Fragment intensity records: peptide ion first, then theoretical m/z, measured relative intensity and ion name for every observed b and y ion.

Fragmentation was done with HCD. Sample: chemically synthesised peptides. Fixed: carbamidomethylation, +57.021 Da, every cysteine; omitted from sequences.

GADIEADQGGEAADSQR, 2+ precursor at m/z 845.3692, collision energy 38
129.066 35 b2
175.119 28 y1
244.093 100 b3
303.178 29 y2
357.177 20 b4
390.210 72 y3
505.237 18 y4
576.274 19 y5
647.311 29 y6
776.353 10 y7
833.375 24 y8
890.396 72 y9
1018.455 56 y10
1133.482 38 y11
1204.519 50 y12
1333.562 34 y13

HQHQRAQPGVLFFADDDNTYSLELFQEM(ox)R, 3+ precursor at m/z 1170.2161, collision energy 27
175.119 11 y1
266.125 52 b2
322.154 19 y2
403.184 7 b3
443.723 12 b7++
451.197 14 y3
520.760 19 b9++
570.294 74 b10++
579.255 34 y4
626.837 93 b11++
687.343 7 b5
700.371 94 b12++
726.324 35 y5
758.380 12 b6
773.905 65 b13++
809.423 41 b14++
839.408 31 y6
866.937 70 b15++
886.439 100 b7
924.450 43 b16++
968.451 39 y7
981.964 55 b17++
1038.985 28 b18++
1040.513 8 b9
1081.535 30 y8
1089.509 26 b19++
1139.582 29 b10
1168.567 47 y9
1214.557 11 b21++
1252.666 16 b11
1271.099 20 b22++
1312.105 24 y22++
1331.630 29 y10
1335.620 27 b23++
1392.162 21 b24++
1399.734 9 b12
1432.678 17 y11
1465.696 16 b25++
1529.726 10 b26++
1546.721 24 y12
1594.247 10 b27++
1622.262 18 y27++
1661.748 15 y13

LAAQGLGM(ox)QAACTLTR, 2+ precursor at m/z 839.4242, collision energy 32
175.119 22 y1
185.128 68 b2
256.166 26 b3
276.167 24 y2
384.224 11 b4
389.251 18 y3
441.246 20 b5
490.298 31 y4
534.252 7 y9++
554.330 6 b6
562.763 5 y10++
611.351 2 b7
619.305 5 y11++
647.816 6 y12++
650.329 49 y5
711.845 9 y13++
721.366 75 y6
747.364 8 y14++
758.387 2 b8
792.403 76 y7
886.445 2 b9
920.462 69 y8
957.482 2 b10
1067.497 24 y9
1124.519 100 y10
1237.603 19 y11
1294.624 61 y12
1422.683 5 y13
1493.720 4 y14

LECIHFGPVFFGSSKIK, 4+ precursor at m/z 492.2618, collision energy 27
147.113 6 y1
243.134 19 b2
260.197 2 y2
281.682 3 y5++
310.192 12 y6++
383.727 38 y7++
388.292 2 y3
403.165 3 b3
429.202 7 b7++
457.261 17 y8++
475.324 9 y4
477.729 11 b8++
521.961 3 y14+++
527.263 37 b9++
562.356 18 y5
575.304 28 y15+++
583.832 2 y11++
600.797 12 b10++
618.319 30 y16+++
619.377 100 y6
653.308 6 b5
657.366 5 y12++
725.896 5 y13++
766.446 55 y7
782.438 2 y14++
853.922 2 b15++
857.397 9 b7
913.514 17 y8
1053.519 25 b9
1200.587 3 b10

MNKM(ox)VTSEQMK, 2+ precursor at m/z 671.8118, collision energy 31
147.113 20 y1
246.091 43 b2
278.153 35 y2
374.186 19 b3
406.212 11 y3
521.221 18 b4
549.270 100 y9++
606.292 47 y10++
622.286 37 y5
723.334 73 y6
822.403 81 y7
969.438 94 y8

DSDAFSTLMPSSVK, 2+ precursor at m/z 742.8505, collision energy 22
147.113 5 y1
203.066 6 b2
246.181 3 y2
318.093 32 b3
333.213 3 y3
389.130 51 b4
420.245 3 y4
517.298 78 y5
536.199 38 b5
548.789 2 y10++
623.231 10 b6
641.821 1 y12++
648.339 55 y6
724.278 5 b7
761.423 31 y7
837.362 15 b8
862.470 34 y8
949.502 100 y9
968.403 15 b9
1096.571 47 y10
1167.608 7 y11
1282.635 3 y12

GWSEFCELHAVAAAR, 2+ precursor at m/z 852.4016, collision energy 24
175.119 41 y1
244.108 21 b2
246.156 13 y2
388.230 33 y4
460.183 13 b4
487.299 17 y5
549.280 13 y10++
558.336 37 y6
622.814 36 y11++
687.335 25 y12++
695.395 46 y7
730.851 100 y13++
808.479 22 y8
937.521 20 y9
1097.552 35 y10
1146.467 24 b9
1217.504 11 b10
1244.620 39 y11
1316.573 24 b11
1458.647 12 b13
1460.695 12 y13

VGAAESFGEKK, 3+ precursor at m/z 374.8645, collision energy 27
147.113 20 y1
157.097 21 b2
228.134 6 b3
275.208 26 y2
412.711 15 y7++
448.230 48 y8++
461.272 30 y4
483.748 32 y9++
512.259 100 y10++
608.340 21 y5
695.372 82 y6
824.415 42 y7
895.452 32 y8

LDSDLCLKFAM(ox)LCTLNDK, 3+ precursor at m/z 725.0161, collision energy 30
147.113 50 y1
229.118 100 b2
262.140 16 y2
316.150 15 b3
376.183 35 y3
431.177 32 b4
489.267 16 y4
544.261 12 b5
590.314 41 y5
678.836 20 y11++
735.378 83 y12++
750.345 41 y6
815.393 41 y13++
863.429 37 y7
871.936 41 y14++
929.449 24 y15++
945.471 18 b8
972.965 73 y16++
1010.465 18 y8
1030.479 81 y17++
1228.570 31 y10

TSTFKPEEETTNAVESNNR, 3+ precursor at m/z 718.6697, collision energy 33
175.119 5 y1
189.087 13 b2
289.162 3 y2
290.135 4 b3
359.678 1 y6++
403.205 7 y3
437.203 5 b4
490.237 43 y4
525.243 4 b9++
553.265 1 y10++
565.298 4 b5
575.767 1 b10++
617.787 6 y11++
619.279 100 y5
718.348 96 y6
718.831 21 b13++
789.385 34 y7
791.393 6 b7
903.428 32 y8
920.436 6 b8
983.461 3 y17++
1004.476 12 y9
1049.479 14 b9
1105.523 4 y10
1150.526 7 b10
1234.566 1 y11
1251.574 2 b11
1436.654 2 b13